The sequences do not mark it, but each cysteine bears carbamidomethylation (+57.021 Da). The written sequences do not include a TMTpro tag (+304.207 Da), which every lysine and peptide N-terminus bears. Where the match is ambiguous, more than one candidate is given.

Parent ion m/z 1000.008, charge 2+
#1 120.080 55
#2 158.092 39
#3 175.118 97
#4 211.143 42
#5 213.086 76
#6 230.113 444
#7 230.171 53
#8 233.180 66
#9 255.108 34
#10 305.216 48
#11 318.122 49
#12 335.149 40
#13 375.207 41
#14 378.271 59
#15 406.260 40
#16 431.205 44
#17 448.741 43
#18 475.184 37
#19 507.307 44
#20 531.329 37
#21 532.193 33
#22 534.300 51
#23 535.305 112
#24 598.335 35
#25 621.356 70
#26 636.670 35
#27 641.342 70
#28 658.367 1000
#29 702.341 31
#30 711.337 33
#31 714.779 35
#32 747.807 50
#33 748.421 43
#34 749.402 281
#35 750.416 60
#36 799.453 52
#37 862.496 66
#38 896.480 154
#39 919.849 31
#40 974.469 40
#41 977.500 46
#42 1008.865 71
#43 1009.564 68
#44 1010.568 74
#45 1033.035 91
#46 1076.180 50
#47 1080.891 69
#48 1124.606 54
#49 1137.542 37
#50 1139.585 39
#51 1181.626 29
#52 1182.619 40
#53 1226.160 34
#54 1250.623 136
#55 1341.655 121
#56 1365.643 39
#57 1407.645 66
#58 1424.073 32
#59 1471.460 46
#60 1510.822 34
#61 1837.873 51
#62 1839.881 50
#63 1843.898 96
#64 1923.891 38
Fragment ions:
175.118  y1
335.149  y2
658.367  y5
974.469  y8
1137.542  y9
1250.623  y10
1365.643  y11
406.260  b1
535.305  b2
749.402  b4
1139.585  b7
1341.655  b9
158.092  y1-NH3
318.122  y2-NH3
431.205  y3-NH3
641.342  y5-NH3
378.271  a1
507.307  a2
211.143  int(PL)
213.086  int(DP)
305.216  tag ion
Rank 1: TEVDIYNSDPLICR
Certainty: 99%
Modified residues: only the fixed ones | Theoretical neutral mass: 1998.0053 Da | Bonds covered: 10 of 13 | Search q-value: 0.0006 | Neutral mass: 1998.001 Da | Stretches of unproven order: S8-D9, P10-I12

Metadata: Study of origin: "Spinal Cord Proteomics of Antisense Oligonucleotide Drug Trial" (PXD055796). Origin (species): Homo sapiens. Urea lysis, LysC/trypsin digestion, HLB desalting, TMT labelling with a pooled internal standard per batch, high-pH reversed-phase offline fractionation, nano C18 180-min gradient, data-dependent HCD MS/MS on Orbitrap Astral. The protein sample was treated with trypsin for digestion. Instrument and fragmentation method: Orbitrap Astral, HCD.